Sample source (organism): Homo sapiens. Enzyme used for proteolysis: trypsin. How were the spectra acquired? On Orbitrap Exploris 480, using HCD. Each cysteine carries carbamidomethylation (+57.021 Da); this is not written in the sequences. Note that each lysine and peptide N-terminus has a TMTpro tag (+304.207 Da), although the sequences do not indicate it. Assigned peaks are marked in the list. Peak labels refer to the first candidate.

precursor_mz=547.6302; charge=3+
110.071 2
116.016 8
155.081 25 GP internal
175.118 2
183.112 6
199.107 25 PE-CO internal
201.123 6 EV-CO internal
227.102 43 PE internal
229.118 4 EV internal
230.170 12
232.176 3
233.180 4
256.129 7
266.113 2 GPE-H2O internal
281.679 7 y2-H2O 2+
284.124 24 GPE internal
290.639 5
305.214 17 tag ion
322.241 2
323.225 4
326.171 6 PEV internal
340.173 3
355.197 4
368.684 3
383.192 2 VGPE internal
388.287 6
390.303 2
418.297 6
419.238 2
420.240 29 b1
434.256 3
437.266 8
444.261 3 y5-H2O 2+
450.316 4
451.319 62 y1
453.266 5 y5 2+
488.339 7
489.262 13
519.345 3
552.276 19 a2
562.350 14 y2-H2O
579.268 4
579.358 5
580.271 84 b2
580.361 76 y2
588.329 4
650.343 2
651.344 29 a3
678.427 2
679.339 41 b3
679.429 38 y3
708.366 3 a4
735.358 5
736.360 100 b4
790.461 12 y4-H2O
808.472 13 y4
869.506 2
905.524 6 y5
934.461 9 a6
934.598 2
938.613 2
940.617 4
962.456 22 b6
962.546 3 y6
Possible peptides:
1. DCVGPEVEK - very high
Molecular formula: C58[13C]14H119N13[15N]4O23S
Calculated mass: 1639.8737 Da
Protein: Phosphoglycerate kinase 1 (PGK1, P00558)
Protein's organism: Homo sapiens
Observed mass: 1639.869 Da
Residues whose order the peaks leave open: none